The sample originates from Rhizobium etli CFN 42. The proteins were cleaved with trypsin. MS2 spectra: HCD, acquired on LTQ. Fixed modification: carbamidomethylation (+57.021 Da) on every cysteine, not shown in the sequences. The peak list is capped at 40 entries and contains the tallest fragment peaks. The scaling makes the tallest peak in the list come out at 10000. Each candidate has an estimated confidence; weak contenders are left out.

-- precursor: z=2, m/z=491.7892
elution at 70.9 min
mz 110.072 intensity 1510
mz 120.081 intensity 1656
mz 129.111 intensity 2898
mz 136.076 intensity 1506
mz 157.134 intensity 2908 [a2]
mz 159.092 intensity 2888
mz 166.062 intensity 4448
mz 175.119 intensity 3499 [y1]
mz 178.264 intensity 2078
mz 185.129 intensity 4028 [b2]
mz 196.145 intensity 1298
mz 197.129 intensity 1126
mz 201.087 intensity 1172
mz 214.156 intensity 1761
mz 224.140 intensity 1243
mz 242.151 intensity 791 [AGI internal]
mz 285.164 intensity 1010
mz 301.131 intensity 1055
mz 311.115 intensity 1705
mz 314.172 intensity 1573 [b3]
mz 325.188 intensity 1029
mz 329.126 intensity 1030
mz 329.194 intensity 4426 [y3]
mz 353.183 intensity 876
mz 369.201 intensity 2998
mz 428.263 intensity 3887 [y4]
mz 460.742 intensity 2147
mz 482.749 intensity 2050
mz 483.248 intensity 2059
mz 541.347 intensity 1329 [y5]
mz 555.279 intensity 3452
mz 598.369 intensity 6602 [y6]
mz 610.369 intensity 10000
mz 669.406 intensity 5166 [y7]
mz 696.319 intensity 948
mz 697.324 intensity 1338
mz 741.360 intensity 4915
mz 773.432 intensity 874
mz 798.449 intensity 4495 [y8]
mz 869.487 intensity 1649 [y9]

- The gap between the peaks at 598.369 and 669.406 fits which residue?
  The residue mass of alanine (A) is 71.037, which matches the gap of 71.037.

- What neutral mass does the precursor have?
  Using (m/z − 1.00728) × 2, the mass is 981.564 Da.

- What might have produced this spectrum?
  1. LAEAGIVPGR 99%

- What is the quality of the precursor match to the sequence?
  m/z (calc) = 491.7876; error = +3.2 ppm.

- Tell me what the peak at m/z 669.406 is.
  Ion: y7. m/z: 669.406. Corresponds to the last 7 residues (AGIVPGR), charge 1+.

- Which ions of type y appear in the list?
  y1, y3, y4, y5, y6, y7, y8 and y9.